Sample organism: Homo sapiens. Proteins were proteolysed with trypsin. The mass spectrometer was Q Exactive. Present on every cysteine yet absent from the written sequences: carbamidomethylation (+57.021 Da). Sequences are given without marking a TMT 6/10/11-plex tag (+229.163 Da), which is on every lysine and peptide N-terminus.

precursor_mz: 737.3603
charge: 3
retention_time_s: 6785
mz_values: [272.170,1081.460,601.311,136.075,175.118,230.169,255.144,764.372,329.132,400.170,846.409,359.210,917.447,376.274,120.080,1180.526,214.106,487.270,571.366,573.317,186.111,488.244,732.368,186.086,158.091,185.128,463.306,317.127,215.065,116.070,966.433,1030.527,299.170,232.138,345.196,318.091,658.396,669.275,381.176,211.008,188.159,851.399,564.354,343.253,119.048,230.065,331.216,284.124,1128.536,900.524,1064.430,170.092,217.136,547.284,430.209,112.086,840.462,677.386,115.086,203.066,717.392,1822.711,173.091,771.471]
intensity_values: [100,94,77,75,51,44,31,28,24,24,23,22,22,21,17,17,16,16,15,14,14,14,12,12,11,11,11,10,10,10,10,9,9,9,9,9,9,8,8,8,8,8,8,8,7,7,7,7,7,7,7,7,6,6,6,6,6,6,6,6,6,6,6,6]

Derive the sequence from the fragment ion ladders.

At charge 3+, a precursor m/z of 737.3603 gives a neutral mass of 2209.059 Da.

y series, C-terminal residue first, counted from water plus a proton (19.018):
y1 175.118: +156.100 = R
y2 272.170: +97.052 = P
y4 488.244: +216.074 = maybe D + T, or E + S; order not shown
y6 732.368: +244.124 = maybe F + P, or L/I + M; order not shown
y7 846.409: +114.041 = N
y8 917.447: +71.038 = A
y9 1030.527: +113.080 = L/I
Subtract the last y ion from the whole peptide (MH+): 1179.54 = unidentified residues

b-ion series, N-terminus onward, starting at 1.007 (a proton):
b1 359.210: +358.203 = E with the terminal +229.16
b2 487.270: +128.060 = Q
b3 601.311: +114.041 = N
b4 764.372: +163.061 = Y
b5 851.399: +87.027 = S
b6 966.433: +115.034 = D
b7 1081.460: +115.027 = D
b8 1180.526: +99.066 = V

Combined: EQNYSDDVLAN[244.124 Da][216.074 Da]PR. These steps give only the mass of each gap. Any L could be I.

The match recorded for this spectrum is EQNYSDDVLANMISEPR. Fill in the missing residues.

244.124: MI, 244.125 by calculation
216.074: SE, 216.075 by calculation
The peptide's calculated mass is 2209.052 Da.

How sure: very high
Assignments: 175.118 y1, 272.170 y2, 488.244 y4, 732.368 y6, 846.409 y7, 917.447 y8, 1030.527 y9, 359.210 b1, 487.270 b2, 601.311 b3, 764.372 b4, 851.399 b5, 966.433 b6, 1081.460 b7, 1180.526 b8, 158.091 y1-NH3, 255.144 y2-NH3, 1064.430 b7-NH3, 331.216 a1, 573.317 a3, 185.128 int. LA, 186.086 int. AN, 203.066 int. SD, 299.170 int. LAN, 317.127 int. ANM, 318.091 int. SDD, 430.209 int. LANM, 112.086 Imm-R-NH3, 136.075 Imm-Y, 230.169 tag ion